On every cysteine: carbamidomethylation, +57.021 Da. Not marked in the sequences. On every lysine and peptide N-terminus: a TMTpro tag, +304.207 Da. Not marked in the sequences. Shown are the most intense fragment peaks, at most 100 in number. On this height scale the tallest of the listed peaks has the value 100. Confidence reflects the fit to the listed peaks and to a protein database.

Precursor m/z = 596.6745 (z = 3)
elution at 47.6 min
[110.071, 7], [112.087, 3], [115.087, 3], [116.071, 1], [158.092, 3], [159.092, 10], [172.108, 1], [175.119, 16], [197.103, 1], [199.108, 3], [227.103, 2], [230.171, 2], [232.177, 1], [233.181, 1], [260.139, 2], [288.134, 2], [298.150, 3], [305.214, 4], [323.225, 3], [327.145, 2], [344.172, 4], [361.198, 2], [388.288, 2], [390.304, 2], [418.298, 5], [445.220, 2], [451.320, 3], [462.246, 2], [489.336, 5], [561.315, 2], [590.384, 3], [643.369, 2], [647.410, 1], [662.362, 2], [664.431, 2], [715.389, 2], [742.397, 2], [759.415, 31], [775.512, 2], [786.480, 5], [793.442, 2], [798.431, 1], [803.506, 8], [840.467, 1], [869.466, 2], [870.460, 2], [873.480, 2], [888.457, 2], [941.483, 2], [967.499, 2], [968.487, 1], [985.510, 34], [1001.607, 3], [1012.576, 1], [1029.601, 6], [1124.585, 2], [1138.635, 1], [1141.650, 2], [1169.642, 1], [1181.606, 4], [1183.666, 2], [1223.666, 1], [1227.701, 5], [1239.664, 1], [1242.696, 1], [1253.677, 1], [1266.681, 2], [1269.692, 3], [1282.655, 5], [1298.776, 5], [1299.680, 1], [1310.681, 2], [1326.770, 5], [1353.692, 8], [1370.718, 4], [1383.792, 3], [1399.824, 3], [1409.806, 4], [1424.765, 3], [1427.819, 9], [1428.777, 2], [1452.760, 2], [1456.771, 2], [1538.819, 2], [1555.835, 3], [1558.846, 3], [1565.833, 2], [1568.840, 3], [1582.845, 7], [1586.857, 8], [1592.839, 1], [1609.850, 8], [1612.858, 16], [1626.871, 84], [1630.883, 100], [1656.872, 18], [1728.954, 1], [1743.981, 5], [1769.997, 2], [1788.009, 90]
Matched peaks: y1 +R = 175.119, y2 +W = 361.198, y3 +T = 462.246, y4 +V = 561.315, y5 +T = 662.362, y6 +P = 759.415, y7 +E = 888.457, y8 +P = 985.510, y11 +TGR = 1299.680, y12 +A = 1370.718, b1 +I = 418.298, b2 +A = 489.336, b3 +T = 590.384, b4 +G = 647.410, b5 +R = 803.506, b7 +PE = 1029.601, b9 +PT = 1227.701, b10 +V = 1326.770, b11 +T = 1427.819, y1-NH3 = 158.092, y2-NH3 = 344.172, y3-NH3 = 445.220, y8-H2O = 967.499, y8-NH3 = 968.487, y9-NH3 = 1124.585, y10-NH3 = 1181.606, y11-NH3 = 1282.655, y12-NH3 = 1353.692, b5-NH3 = 786.480, b7-NH3 = 1012.576, b11-H2O = 1409.806, a1 = 390.304, a5 = 775.512, a7 = 1001.607, a10 = 1298.776, a11 = 1399.824, precursor = 1788.009, Imm-R-NH3 = 112.087, Imm-W = 159.092, cleaved tag = 305.214
Sequence: IATGRPEPTVTWR
Assignment confidence: confident
Modified residues: only the fixed ones | Chemical formula: C74[13C]7H131N21[15N]2O22 | Theoretical neutral mass: 1787.0015 Da | Precursor mass error: +0.1 ppm | Explained intensity: 46% | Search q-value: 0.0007 | Specificity: one end was not made by the enzyme | Order taken from the database: none

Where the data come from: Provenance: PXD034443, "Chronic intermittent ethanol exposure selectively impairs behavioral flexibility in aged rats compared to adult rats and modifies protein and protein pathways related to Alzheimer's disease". Sample organism: Rattus norvegicus. Protease: trypsin. Acquisition instrument: Q Exactive HF.